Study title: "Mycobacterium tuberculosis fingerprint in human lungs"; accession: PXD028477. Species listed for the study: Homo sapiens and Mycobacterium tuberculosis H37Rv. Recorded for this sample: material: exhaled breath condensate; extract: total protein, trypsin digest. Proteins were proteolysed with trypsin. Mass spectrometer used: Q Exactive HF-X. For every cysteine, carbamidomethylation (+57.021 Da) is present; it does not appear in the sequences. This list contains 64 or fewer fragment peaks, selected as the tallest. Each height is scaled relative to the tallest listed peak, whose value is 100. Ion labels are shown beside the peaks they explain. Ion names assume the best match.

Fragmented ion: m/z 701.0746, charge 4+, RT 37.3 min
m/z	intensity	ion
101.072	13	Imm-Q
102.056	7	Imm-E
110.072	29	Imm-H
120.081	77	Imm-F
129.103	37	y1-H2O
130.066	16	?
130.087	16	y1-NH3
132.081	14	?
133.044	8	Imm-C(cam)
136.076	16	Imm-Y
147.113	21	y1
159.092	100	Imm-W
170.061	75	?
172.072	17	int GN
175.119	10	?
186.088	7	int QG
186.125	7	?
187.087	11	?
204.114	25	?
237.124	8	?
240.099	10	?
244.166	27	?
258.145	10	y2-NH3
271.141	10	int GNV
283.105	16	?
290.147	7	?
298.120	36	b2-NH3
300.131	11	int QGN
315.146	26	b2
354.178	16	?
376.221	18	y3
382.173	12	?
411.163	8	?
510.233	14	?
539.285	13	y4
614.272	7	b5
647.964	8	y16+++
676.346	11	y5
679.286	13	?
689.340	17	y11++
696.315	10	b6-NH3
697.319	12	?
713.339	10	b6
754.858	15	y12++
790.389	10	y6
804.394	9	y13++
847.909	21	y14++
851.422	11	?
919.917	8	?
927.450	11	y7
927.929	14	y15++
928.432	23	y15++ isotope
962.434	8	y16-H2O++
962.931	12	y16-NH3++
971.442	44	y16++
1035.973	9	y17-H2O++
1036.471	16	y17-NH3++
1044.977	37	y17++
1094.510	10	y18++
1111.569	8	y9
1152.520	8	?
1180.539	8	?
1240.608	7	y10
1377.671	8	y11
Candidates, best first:
1) WQQGNVFSCSVMHEALHNHYTQK, 99%
PTMs: only the fixed ones; Formula: C122H177N37O36S2; Monoisotopic mass: 2800.2598 Da; Error: +3.4 ppm; Intensity explained: 70%; Bond coverage: 17 of 22